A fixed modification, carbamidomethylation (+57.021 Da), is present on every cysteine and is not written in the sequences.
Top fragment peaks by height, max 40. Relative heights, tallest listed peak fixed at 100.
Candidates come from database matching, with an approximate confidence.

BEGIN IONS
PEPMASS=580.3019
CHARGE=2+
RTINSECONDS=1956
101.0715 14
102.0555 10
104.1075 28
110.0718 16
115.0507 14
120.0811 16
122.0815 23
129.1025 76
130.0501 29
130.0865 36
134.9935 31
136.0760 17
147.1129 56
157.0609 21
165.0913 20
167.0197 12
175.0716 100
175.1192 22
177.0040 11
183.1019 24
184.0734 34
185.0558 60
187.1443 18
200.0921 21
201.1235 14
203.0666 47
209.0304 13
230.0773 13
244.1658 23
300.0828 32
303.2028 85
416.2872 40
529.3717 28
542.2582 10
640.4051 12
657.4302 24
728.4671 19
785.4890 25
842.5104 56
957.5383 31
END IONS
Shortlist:
1) DSDGGAQLIGVK (prob. 0.99)
Molecular formula: C48H82N14O19
Calculated mass: 1158.5881 Da
Bonds covered: 9 of 11
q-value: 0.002
Neutral mass: 1158.589 Da
Fragment annotation: 175.07: a2; 303.20: y3; 129.10: y1-H2O; 185.06: b2-H2O; 147.11: y1; 842.51: y9; 203.07: b2; 416.29: y4; 130.09: y1-NH3; 300.08: b3-H2O; 957.54: y10; 529.37: y5; 785.49: y8; 657.43: y6; 728.47: y7; 101.07: Q immonium; 115.05: int(GG); 230.08: int(DGG); 640.41: y6-NH3

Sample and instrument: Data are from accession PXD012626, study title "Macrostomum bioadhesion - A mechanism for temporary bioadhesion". Organism of origin: Macrostomum lignano. The sample: strain: DV1. The enzyme used for digestion was trypsin. How were the spectra acquired? On Q Exactive, using HCD.